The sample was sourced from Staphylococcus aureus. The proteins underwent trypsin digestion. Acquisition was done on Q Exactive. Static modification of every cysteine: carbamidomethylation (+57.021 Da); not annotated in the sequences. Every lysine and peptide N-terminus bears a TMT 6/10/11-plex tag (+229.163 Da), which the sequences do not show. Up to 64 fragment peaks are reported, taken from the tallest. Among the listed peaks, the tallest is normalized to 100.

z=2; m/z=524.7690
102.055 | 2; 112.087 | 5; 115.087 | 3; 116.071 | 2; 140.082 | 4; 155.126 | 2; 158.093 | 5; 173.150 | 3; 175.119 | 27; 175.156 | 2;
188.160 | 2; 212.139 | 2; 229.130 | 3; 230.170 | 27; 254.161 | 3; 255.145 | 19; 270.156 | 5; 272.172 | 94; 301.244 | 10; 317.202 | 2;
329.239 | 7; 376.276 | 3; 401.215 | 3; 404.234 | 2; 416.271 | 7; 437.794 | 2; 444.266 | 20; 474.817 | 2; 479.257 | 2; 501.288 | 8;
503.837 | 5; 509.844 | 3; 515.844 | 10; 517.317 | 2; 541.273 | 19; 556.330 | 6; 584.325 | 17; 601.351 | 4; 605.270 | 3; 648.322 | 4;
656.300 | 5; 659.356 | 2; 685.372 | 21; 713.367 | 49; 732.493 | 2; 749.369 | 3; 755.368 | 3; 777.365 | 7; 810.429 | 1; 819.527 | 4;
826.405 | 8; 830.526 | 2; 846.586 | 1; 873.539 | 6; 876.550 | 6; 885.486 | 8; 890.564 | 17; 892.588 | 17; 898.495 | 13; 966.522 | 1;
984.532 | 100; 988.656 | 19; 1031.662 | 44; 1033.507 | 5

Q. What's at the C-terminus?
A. Arginine (R).

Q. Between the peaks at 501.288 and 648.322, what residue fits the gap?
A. Taking the difference yields 147.034, in agreement with methionine (M) with oxidation, residue mass 147.035.

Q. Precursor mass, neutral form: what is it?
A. M = (m/z − 1.00728) × 2 = 1047.523 Da.

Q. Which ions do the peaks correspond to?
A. 272.172 y(2), 713.367 b(5)-CH4SO, 230.170 tag ion, 175.119 y(1), 444.266 b(2), 255.145 y(2)-NH3, 541.273 y(5)-CH4SO, 584.325 b(4)-CH4SO, 301.244 a(1), 501.288 b(3), 329.239 b(1), 777.365 b(5), 416.271 a(2), 158.093 y(1)-NH3, 112.087 imm R-NH3, 656.300 y(6)-CH4SO, 648.322 b(4), 749.369 a(5), 605.270 y(5), 254.161 y(2)-H2O, 401.215 y(3), 102.055 imm E

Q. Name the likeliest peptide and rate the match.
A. VDGM[Oxidation]EPR
Confidence: confident, 99%
Close rivals: none in contention

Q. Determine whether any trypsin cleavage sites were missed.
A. Zero missed sites.

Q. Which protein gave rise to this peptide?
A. Elongation factor G (fusA, P68790), residues 630 to 636; number of other genes with the same peptide: 1.

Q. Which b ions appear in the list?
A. b1, b2, b3, b4 and b5.

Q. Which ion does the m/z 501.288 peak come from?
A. m/z: 501.288 | Ion: b(3) | Description: the first 3 residues (VDG), charge 1+